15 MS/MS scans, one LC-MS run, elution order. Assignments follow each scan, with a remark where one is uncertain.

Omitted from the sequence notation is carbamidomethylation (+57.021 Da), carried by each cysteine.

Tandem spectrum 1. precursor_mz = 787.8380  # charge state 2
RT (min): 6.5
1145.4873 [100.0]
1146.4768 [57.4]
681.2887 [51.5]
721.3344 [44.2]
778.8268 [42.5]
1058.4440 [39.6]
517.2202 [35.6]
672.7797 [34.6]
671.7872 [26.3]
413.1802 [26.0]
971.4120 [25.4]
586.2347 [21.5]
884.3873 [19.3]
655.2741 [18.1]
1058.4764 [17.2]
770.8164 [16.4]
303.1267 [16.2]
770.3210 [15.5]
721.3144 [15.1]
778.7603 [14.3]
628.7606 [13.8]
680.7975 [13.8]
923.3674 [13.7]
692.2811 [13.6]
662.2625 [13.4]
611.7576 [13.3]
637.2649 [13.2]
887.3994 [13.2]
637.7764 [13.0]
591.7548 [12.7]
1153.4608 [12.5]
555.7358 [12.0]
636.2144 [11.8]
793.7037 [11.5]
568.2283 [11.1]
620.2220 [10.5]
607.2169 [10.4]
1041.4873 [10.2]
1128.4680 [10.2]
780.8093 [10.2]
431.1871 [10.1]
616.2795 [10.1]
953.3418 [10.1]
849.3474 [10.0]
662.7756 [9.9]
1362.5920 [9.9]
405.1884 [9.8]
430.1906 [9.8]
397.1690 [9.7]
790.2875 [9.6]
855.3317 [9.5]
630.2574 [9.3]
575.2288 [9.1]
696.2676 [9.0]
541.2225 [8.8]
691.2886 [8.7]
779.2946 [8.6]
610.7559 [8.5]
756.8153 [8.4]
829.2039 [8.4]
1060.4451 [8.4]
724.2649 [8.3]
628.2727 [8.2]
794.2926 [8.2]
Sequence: DVSQSSSYSQTEEK, probable, 90%
Fragment assignments:
y6 721.3344
y7 +Y 884.3873
y9 +SS 1058.4764
y10 +S 1145.4873
y12^2 +SQ 680.7975
b4 430.1906
b5 +S 517.2202
b7 +SS 691.2886
y10-NH3 1128.4680
y11-H2O^2 628.2727
y11-NH3^2 628.7606
y12-H2O^2 671.7872
b9-H2O 923.3674
b11-NH3 1153.4608
prec-H2O^2 778.8268
int(SQS) 303.1267

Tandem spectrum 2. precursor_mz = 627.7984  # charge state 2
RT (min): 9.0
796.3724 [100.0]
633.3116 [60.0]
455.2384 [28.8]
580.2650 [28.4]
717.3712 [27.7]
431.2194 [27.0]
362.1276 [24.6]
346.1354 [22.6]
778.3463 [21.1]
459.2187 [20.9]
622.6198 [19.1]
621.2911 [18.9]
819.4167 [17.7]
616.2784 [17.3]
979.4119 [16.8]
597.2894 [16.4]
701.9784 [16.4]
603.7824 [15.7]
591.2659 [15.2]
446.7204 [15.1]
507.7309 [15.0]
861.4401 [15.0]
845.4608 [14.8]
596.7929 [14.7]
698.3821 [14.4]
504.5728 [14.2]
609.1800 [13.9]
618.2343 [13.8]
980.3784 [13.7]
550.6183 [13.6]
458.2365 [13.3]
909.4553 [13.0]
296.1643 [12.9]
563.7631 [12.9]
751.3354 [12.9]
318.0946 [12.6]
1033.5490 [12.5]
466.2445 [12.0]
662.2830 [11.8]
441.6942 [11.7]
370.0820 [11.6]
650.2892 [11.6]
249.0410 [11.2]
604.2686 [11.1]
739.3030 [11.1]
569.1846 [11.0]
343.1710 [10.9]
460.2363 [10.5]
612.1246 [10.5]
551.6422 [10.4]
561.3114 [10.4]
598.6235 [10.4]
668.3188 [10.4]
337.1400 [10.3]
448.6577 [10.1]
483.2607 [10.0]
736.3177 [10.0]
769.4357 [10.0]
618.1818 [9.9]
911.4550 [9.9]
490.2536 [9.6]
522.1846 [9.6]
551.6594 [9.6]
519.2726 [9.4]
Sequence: [Gln->pyro-Glu]-QSFLYNEDKK, probable, 90%
Fragment assignments:
y4 519.2726
y5 +N 633.3116
y6 +Y 796.3724
y7 +L 909.4553
b3 +[Gln->pyro-Glu]-QSF 346.1354
b4 +L 459.2187
b6 +YN 736.3177
b8 +ED 980.3784
y7-NH3^2 446.7204
y9-NH3^2 563.7631
b5-H2O 604.2686

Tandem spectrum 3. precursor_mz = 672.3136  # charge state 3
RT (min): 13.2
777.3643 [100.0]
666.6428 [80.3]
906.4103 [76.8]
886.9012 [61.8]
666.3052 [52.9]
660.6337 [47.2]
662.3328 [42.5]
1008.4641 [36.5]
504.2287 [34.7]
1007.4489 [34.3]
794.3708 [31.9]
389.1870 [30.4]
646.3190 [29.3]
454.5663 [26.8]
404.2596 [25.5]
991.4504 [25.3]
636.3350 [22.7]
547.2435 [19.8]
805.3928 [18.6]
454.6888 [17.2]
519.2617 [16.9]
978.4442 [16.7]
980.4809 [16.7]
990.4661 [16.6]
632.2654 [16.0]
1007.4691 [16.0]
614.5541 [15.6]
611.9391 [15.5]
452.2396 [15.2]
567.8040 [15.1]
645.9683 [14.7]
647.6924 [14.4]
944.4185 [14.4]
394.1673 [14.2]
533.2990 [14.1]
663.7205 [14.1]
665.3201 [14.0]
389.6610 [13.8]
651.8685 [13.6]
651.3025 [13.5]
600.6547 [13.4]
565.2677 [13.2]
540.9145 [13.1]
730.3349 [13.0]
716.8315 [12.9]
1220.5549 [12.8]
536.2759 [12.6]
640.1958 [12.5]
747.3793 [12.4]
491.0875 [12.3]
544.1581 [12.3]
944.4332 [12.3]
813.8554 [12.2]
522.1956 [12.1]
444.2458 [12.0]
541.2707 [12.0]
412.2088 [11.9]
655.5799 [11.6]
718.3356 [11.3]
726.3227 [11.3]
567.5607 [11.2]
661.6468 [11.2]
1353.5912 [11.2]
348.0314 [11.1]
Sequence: EIGQHVTGWTEDEETRK, secure, 99%
Fragment assignments:
y3 +TRK 404.2596
y4 +E 533.2990
y5 +E 662.3328
y6 +D 777.3643
y6^2 389.1870
y7 +E 906.4103
y8 +T 1007.4691
y8^2 504.2287
y13^2 794.3708
y15^2 +GQ 886.9012
b5 565.2677
b9 1008.4641
b12 +TED 1353.5912
y12-H2O^2 716.8315
b6-H2O 646.3190
b7-H2O 747.3793
b9-H2O 990.4661
b9-NH3 991.4504
b11-H2O 1220.5549
a9 980.4809
prec-H2O^3 666.3052
prec-NH3^3 666.6428

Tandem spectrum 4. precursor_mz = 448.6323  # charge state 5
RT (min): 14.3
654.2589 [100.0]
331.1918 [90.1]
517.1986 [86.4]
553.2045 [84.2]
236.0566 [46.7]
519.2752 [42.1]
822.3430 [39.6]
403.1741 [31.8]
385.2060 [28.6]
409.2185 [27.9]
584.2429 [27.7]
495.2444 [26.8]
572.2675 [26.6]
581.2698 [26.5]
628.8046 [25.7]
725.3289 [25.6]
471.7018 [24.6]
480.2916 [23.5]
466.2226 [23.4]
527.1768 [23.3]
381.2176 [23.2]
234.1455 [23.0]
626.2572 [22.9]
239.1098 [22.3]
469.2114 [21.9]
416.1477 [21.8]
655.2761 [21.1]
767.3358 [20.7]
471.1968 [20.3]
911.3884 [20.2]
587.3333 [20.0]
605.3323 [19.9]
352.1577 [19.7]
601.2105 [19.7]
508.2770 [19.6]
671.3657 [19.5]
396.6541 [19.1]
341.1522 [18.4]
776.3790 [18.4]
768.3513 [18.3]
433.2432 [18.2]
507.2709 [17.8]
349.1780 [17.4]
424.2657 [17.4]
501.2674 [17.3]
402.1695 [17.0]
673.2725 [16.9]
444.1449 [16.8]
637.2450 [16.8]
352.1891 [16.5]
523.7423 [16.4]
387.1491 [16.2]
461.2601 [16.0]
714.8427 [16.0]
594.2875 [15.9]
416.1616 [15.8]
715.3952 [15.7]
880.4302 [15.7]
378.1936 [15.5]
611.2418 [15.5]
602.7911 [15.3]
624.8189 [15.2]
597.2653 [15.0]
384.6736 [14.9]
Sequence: LLHTHYDHVSALHPVSTPSK, probable, 90%
Fragment assignments:
y2 +SK 234.1455
y3 +P 331.1918
y5 +ST 519.2752
y7 +PV 715.3952
b7 880.4302
y5-H2O 501.2674
y13-H2O^2 671.3657
b11-H2O^2 628.8046

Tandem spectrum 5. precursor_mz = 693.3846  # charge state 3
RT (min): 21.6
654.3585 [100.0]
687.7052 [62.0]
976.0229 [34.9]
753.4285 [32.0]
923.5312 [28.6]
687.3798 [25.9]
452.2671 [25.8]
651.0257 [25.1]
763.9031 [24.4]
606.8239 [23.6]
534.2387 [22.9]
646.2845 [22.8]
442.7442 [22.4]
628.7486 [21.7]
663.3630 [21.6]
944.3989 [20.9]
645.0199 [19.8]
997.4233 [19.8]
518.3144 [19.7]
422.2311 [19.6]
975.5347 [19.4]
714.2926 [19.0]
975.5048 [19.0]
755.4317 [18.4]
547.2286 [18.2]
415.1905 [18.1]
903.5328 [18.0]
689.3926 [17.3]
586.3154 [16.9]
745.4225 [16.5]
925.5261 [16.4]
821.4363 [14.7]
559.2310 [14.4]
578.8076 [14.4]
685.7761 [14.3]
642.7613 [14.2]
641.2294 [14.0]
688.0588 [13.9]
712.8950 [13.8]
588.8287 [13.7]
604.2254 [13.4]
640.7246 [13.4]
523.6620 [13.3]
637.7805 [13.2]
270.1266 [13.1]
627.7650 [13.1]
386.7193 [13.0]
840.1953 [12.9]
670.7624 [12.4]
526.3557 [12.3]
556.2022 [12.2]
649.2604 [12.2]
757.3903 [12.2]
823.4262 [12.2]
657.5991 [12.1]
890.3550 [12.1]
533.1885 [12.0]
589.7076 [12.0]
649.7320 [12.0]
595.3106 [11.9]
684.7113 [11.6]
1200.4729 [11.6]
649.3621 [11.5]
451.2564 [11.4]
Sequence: KPVNLHTIHDGIVHTIQR, probable, 90%
Fragment assignments:
y5 654.3585
y6 +V 753.4285
y8 +GI 923.5312
y13^2 763.9031
y17^2 975.5347
b6 689.3926
b8 +TI 903.5328
b8^2 452.2671
b11^2 +HDG 606.8239
b12^2 +I 663.3630
b13^2 +V 712.8950
b4-NH3 422.2311
b7-H2O^2 386.7193
b15-NH3^2 823.4262
prec-H2O^3 687.3798
prec-NH3^3 687.7052

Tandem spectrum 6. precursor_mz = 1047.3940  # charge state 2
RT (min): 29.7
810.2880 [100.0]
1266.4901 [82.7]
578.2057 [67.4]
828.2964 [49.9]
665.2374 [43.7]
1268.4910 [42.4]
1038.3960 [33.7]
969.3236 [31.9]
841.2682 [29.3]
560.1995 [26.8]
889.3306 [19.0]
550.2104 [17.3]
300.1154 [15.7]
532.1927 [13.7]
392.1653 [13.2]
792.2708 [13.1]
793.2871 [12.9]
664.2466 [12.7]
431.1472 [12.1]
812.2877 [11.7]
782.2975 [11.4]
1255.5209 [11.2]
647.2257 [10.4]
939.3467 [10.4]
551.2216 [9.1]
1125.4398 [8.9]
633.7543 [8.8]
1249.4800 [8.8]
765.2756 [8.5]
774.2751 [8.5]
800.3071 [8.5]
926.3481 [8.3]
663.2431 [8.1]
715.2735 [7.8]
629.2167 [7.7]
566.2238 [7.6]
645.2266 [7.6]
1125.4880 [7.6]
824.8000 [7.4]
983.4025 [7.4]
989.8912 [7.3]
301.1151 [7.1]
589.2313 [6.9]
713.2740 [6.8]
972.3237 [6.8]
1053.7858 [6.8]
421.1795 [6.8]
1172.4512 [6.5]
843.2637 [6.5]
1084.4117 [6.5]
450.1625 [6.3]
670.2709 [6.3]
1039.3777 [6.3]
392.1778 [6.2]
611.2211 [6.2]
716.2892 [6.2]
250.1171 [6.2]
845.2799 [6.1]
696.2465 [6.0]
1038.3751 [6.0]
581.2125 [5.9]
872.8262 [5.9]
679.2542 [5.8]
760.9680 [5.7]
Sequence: DTTMESYPSLQCCEGCR, probable, 90%
Fragment assignments:
y3 +GCR 392.1653
y6 +CCE 841.2682
y7 +Q 969.3236
y10 +PSL 1266.4901
y10^2 633.7543
y11^2 +Y 715.2735
y15^2 939.3467
y16^2 +T 989.8912
b5 578.2057
b6 +S 665.2374
b7 +Y 828.2964
b10 +PSL 1125.4880
y5-H2O 663.2431
y10-NH3 1249.4800
b3-H2O 300.1154
b4-H2O 431.1472
b5-H2O 560.1995
b6-H2O 647.2257
b7-H2O 810.2880
a5 550.2104
a7 800.3071
prec-H2O^2 1038.3960

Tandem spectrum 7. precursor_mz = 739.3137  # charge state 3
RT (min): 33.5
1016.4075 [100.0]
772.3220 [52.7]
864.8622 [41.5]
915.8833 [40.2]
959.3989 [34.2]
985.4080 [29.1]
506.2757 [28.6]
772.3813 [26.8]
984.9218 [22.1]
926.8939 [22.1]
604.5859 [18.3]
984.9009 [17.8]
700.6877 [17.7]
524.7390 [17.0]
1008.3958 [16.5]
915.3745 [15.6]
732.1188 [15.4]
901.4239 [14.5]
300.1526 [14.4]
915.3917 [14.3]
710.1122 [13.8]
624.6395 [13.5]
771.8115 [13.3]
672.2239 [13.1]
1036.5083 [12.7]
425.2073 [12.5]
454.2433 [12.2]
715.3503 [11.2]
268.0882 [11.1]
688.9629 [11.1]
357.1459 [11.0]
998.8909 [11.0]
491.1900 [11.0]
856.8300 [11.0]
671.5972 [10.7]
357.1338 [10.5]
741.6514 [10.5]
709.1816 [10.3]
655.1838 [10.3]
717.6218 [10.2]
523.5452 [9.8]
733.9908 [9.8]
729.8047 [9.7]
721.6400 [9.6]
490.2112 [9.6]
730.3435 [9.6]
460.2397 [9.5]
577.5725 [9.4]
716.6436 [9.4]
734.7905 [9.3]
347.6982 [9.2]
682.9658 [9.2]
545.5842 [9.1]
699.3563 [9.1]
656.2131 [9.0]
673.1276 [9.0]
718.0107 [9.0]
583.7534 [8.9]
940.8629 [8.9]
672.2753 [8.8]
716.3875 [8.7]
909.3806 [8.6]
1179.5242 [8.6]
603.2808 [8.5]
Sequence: ALDSTWSM[Oxidation]MEFEHEPHPR, uncertain, 45%; alternatively ALDSTWSMM[Oxidation]EFEHEPHPR, uncertain, 45%
Fragment assignments (first sequence):
y4 506.2757
y6 +HE 772.3813
y7 +E 901.4239
y8^2 +F 524.7390
y12^2 771.8115
y13^2 +W 864.8622
y14^2 +T 915.3917
y16^2 +DS 1016.4075
b3 +ALD 300.1526

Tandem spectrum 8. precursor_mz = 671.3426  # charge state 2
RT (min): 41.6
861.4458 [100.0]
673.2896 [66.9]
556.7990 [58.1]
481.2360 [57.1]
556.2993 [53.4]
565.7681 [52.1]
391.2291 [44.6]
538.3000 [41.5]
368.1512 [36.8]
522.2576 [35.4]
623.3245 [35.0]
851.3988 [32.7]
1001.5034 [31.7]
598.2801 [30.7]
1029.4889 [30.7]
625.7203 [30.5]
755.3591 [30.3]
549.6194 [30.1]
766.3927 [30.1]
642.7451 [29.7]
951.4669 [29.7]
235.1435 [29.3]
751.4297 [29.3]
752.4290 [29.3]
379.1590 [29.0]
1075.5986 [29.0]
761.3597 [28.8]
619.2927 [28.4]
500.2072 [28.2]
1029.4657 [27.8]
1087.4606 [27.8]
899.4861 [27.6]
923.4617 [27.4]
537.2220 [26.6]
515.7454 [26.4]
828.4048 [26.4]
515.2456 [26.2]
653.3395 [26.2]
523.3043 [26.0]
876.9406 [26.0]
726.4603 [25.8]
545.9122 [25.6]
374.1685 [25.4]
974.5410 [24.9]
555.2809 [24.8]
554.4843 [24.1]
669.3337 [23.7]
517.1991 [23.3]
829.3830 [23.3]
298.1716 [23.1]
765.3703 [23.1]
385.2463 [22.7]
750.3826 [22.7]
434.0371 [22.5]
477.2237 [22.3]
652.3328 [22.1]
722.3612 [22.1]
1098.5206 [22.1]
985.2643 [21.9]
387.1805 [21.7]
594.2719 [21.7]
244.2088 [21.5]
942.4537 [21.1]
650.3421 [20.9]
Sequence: TEHLGLNWFPK, secure, 99%
Fragment assignments:
y3 +FPK 391.2291
y7 861.4458
y8 +L 974.5410
y9^2 +H 556.2993
b3 +TEH 368.1512
b4 +L 481.2360
b7 +GLN 765.3703
b8 +W 951.4669
b9 +F 1098.5206
a8 923.4617
y9^2 iso1 556.7990

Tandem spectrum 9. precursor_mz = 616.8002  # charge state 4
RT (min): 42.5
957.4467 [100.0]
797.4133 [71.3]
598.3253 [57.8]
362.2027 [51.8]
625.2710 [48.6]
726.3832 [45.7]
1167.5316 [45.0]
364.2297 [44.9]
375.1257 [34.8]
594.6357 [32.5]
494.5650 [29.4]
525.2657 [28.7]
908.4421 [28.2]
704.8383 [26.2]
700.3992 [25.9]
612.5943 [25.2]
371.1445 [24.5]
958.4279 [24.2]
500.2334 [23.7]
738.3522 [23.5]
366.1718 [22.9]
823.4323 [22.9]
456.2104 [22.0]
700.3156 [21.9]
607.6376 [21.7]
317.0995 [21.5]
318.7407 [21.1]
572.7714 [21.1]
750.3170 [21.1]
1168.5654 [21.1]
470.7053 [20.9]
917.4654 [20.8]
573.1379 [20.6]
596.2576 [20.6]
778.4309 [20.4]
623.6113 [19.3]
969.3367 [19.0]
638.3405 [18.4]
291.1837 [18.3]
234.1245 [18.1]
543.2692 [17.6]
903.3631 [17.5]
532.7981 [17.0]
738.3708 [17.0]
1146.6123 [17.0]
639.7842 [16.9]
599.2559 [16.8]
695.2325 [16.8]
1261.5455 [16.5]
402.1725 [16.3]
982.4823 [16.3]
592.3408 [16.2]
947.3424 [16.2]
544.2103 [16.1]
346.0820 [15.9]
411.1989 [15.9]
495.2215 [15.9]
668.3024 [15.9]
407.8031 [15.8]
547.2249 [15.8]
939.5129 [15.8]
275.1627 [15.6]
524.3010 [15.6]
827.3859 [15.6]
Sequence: LQCVDLHIISNDVCAQVHSQK, probable, 90%
Fragment assignments:
y3 +SQK 362.2027
y5 +VH 598.3253
y6 +Q 726.3832
y7 +A 797.4133
y8 +C 957.4467
y17^2 982.4823
b3 +LQC 402.1725
b12^2 704.8383
y8-NH3^2 470.7053
y20-NH3^2 1167.5316
b5-NH3 599.2559
b11-H2O^2 638.3405
int(LHI) 364.2297
int(DLH) 366.1718

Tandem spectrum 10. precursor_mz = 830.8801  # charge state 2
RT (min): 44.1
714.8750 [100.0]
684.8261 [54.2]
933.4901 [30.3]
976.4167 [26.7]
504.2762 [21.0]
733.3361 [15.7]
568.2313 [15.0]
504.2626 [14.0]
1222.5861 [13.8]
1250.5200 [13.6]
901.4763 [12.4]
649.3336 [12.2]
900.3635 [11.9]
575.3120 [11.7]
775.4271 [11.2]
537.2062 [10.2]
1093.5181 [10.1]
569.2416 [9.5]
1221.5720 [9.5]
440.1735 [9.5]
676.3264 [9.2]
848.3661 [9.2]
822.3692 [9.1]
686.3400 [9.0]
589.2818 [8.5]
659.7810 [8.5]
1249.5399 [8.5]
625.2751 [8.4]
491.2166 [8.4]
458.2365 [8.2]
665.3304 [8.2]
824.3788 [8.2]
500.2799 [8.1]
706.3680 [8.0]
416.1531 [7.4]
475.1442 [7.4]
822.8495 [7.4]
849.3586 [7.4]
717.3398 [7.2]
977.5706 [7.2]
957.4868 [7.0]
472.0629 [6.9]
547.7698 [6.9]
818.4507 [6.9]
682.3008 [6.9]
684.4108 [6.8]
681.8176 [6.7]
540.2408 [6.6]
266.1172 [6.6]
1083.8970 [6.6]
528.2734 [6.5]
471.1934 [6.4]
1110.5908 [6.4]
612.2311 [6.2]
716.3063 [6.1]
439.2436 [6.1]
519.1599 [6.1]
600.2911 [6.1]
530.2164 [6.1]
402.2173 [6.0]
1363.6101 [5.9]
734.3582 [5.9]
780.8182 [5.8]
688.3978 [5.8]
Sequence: YEFGACTGSLASLER, secure, 99%
Fragment assignments:
y4 504.2762
y5 +A 575.3120
y6 +L 688.3978
y7 +S 775.4271
y9 +TG 933.4901
y10 +C 1093.5181
y12 +GA 1221.5720
y13^2 +F 684.8261
b3 +YEF 440.1735
b5 +GA 568.2313
y9-H2O^2 458.2365
y13-NH3^2 676.3264
a5 540.2408
prec-NH3^2 822.3692
y12 iso1 1222.5861

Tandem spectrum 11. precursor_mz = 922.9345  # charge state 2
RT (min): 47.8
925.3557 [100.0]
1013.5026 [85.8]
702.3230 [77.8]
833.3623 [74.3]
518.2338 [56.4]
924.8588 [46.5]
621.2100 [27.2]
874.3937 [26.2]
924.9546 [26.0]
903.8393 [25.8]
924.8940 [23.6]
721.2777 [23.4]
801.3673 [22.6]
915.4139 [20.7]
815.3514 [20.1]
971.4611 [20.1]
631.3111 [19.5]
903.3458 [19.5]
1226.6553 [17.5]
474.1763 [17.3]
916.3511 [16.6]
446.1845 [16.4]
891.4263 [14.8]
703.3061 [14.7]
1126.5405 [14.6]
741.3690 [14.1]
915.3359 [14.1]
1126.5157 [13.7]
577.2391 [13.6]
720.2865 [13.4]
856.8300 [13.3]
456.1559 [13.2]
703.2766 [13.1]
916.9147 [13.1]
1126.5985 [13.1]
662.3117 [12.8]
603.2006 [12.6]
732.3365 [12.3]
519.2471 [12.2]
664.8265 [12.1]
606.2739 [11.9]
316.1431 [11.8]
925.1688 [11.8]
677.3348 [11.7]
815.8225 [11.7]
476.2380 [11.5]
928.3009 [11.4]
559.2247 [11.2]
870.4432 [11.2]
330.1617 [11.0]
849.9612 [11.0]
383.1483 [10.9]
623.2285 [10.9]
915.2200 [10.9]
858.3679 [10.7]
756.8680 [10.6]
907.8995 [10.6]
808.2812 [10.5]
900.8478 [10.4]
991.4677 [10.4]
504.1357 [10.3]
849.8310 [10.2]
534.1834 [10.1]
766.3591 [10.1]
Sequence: SDLQDELGINELPNCK, probable, 90%
Fragment assignments:
y4 518.2338
y5 +L 631.3111
y7 +NE 874.3937
b3 +SDL 316.1431
b5 +QD 559.2247
b8 +ELG 858.3679
b9 +I 971.4611

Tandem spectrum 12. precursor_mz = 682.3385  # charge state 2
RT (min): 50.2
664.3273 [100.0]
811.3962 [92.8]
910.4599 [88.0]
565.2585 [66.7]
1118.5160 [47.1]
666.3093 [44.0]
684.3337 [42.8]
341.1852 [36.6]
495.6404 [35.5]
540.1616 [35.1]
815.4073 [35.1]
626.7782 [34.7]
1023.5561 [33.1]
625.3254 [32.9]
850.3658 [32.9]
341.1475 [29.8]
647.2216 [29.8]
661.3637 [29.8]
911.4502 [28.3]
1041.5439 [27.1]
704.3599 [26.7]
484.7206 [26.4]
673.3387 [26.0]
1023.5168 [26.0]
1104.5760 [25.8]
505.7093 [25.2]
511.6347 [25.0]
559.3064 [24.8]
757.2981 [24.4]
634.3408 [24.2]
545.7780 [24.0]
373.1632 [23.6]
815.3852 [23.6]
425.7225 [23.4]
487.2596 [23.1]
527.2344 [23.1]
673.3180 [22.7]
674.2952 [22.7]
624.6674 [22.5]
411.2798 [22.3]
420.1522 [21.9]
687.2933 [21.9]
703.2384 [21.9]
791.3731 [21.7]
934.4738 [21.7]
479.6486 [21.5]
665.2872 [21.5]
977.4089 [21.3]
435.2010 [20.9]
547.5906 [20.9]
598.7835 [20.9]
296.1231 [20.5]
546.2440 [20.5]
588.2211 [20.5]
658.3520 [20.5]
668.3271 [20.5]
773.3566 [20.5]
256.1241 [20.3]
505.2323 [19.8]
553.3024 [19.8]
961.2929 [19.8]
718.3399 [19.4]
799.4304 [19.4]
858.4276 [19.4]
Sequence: NPEIVFVADMTK, secure, 99%
Fragment assignments:
y5 565.2585
y6 +V 664.3273
y7 +F 811.3962
y8 +V 910.4599
y9 +I 1023.5561
y11^2 +PE 625.3254
b3 +NPE 341.1475
b5 +IV 553.3024
b7 +FV 799.4304
prec-H2O^2 673.3387

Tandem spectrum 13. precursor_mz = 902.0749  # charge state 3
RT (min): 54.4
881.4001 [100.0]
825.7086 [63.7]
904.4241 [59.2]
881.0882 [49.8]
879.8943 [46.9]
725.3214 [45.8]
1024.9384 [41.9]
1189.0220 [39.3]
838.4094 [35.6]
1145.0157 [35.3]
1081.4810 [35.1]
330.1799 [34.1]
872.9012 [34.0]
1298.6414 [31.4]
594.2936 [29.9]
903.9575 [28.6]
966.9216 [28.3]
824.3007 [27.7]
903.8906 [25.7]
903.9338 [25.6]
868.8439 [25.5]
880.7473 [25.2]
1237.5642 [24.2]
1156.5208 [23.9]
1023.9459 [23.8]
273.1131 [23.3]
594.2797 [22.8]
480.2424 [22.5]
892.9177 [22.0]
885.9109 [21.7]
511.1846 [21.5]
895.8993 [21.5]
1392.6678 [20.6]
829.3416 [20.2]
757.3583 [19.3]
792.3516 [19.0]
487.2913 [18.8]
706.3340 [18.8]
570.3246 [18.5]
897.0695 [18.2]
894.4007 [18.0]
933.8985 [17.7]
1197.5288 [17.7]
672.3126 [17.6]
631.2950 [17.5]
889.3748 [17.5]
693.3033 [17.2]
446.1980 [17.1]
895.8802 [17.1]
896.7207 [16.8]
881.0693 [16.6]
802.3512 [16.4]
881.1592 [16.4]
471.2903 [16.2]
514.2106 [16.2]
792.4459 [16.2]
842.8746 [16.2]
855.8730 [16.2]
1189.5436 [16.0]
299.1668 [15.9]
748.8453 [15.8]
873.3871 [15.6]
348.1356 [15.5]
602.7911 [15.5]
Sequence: MVVSQIDGHMSGQMVEHLMNSVM[Oxidation]K, probable, 85%
Fragment assignments:
y4 480.2424
y5 +N 594.2936
y6 +M 725.3214
y7 +L 838.4094
y18^2 1023.9459
y22^2 1237.5642
b3 +MVV 330.1799
b17^2 933.8985
b21^2 1156.5208
b10-NH3 1081.4810
b15-NH3^2 792.3516
b22-NH3^2 1197.5288
prec-CH4SO^3 880.7473
prec-CH4SO^3 iso1 881.0882

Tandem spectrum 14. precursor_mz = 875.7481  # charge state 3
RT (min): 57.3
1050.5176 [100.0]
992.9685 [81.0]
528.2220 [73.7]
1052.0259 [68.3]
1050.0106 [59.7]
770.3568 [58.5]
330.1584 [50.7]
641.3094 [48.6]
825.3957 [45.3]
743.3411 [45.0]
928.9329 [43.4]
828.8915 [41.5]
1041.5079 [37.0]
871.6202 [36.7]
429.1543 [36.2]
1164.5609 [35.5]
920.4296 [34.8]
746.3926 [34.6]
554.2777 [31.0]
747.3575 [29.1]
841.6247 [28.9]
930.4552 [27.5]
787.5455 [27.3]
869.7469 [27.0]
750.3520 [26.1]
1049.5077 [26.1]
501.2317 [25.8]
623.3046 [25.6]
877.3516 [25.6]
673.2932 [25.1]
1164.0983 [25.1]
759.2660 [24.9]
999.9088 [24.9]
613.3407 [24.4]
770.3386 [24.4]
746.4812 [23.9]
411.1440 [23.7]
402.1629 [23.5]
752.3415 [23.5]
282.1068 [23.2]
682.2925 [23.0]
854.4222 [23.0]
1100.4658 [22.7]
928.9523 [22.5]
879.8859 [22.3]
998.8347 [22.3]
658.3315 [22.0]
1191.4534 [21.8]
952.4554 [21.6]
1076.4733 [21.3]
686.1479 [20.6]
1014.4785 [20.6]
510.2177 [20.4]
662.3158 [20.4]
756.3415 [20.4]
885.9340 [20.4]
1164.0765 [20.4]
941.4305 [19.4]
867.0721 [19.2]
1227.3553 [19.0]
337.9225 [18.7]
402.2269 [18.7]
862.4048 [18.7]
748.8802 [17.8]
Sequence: SPDEVLESIYGLM[Oxidation]EGKDPATTGATK, uncertain, 60%
Fragment assignments:
y8 746.3926
y19^2 992.9685
y20^2 +L 1049.5077
b4 429.1543
b5 +V 528.2220
b6 +L 641.3094
b7 +E 770.3568
b3-H2O 282.1068
b4-H2O 411.1440
b5-H2O 510.2177
b7-H2O 752.3415
b9-H2O 952.4554
prec-H2O^3 869.7469
int(LES) 330.1584
int(PDEVL) 554.2777
y20^2 iso1 1050.0106
y20^2 iso2 1050.5176

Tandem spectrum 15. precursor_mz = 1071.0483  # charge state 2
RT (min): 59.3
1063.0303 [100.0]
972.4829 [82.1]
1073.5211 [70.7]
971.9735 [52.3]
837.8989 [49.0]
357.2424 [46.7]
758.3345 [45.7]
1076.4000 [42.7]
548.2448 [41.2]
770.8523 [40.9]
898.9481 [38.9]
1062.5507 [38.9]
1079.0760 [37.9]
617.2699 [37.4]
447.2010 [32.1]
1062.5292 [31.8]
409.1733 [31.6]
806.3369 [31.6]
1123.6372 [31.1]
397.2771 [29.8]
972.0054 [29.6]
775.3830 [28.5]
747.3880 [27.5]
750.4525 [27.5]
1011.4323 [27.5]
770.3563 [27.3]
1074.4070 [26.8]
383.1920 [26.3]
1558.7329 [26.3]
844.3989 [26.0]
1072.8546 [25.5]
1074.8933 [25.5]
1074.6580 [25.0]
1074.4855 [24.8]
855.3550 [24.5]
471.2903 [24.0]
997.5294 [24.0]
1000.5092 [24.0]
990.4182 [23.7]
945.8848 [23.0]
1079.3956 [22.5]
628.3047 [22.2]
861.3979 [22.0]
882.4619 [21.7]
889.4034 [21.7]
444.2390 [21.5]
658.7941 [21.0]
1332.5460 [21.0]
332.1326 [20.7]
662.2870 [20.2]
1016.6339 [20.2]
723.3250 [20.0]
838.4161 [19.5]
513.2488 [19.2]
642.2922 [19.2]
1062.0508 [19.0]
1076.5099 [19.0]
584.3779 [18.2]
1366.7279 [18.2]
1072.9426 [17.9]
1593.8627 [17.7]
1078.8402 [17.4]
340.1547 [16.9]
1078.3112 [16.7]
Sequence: FPAMTNINENNPTLLNPIK, probable, 90%
Fragment assignments:
y4 471.2903
y5 +L 584.3779
y10 1123.6372
y12 +NE 1366.7279
y14 +NI 1593.8627
y18^2 997.5294
b4 447.2010
b5 +T 548.2448
b6 +N 662.2870
b7 +I 775.3830
a7 747.3880
prec-H2O^2 1062.0508
prec-NH3^2 1062.5507

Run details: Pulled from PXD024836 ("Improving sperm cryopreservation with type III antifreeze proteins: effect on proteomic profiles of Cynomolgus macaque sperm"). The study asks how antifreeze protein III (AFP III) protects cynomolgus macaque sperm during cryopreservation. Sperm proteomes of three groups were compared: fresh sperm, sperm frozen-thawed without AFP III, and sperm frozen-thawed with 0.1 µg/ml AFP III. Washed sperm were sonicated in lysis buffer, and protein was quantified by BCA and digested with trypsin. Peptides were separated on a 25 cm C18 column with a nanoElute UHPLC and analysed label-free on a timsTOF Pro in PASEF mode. Experimental condition: organism: Macaca fascicularis; material: sperm. The digestion used trypsin. Measured on timsTOF Pro.